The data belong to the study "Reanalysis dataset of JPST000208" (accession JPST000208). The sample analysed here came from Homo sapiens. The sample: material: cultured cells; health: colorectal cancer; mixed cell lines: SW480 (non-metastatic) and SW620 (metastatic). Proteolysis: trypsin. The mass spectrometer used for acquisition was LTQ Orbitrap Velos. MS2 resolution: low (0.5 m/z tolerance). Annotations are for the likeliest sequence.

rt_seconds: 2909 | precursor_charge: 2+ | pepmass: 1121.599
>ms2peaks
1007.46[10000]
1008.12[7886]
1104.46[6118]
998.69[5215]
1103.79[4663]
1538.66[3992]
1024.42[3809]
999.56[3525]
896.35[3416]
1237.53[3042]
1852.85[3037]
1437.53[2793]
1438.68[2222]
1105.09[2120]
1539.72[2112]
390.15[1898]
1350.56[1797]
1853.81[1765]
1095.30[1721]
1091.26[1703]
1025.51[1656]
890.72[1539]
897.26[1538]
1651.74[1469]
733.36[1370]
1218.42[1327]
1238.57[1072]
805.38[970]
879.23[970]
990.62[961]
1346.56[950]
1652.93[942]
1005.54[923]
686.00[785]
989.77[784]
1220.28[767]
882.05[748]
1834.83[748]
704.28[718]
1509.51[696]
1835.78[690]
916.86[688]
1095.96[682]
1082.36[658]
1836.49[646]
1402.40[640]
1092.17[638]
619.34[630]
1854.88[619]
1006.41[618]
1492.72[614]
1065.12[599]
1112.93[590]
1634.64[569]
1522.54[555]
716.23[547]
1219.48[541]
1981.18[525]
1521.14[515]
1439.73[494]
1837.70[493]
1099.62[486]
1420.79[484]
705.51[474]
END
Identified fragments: {"390.15": "y3", "704.28": "b6", "716.23": "y6-NH3", "733.36": "y6", "805.38": "b7", "879.23": "y7-NH3", "890.72": "y15++", "896.35": "y7", "897.26": "y7 M+1", "1005.54": "b9", "1007.46": "y17++", "1024.42": "y8", "1025.51": "y8 M+1", "1065.12": "y18++", "1237.53": "y10", "1238.57": "y10 M+1", "1346.56": "b12", "1350.56": "y11", "1437.53": "y12", "1438.68": "y12 M+1", "1492.72": "b13-NH3", "1538.66": "y13", "1539.72": "y13 M+1", "1651.74": "y14", "1652.93": "y14 M+1", "1834.83": "b16-H2O", "1852.85": "b16", "1853.81": "b16 M+1"}
Sequence: IDFSKLTSLNVKYNNDKSR
Confidence: 99%
Also possible: n/a
Modifications: none
Molecular formula: C98H160N28O32
Calculated mass: 2241.1753 Da
Cleavages seen: 12 of 18
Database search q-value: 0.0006
Observed mass: 2241.183 Da
Residues the ladder does not order: F3-S4, N10-V11, N14-D16, K17-R19